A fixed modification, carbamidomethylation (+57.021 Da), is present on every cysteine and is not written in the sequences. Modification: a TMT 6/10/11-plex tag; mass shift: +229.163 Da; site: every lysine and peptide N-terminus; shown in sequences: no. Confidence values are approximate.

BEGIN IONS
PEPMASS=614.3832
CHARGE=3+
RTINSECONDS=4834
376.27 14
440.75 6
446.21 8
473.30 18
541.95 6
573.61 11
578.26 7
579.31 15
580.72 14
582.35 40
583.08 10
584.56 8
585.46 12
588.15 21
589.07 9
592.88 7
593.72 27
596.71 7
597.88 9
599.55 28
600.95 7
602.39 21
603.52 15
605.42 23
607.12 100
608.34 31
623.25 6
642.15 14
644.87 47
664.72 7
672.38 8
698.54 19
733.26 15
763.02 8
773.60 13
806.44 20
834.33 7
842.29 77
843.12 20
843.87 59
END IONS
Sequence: SELISTTFKK, 99%
PTMs: only the fixed ones
Calculated monoisotopic mass: 1840.1278 Da
Cleavages seen: 7 of 9
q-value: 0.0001
Source protein: Rho-related GTP-binding protein Rho6 (Rnd1, Q8BLR7)
Residues whose order the peaks leave open: F8-K9
Peak identities: 376.27 y1; 440.75 y3^2+; 446.21 b2; 541.95 y5^2+; 585.46 y6^2+; 642.15 y7^2+; 672.38 b4; 698.54 y8^2+; 763.02 y9^2+

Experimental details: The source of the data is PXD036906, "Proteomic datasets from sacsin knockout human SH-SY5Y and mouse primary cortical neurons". Species sampled: Mus musculus. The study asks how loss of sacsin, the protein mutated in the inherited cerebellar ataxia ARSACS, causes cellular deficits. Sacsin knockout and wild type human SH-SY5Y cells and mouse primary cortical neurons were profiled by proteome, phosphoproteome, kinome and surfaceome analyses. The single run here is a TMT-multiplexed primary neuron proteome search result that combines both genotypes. For digestion, trypsin was used. Fragmentation: CID. Fragment m/z values are accurate only to about 0.5.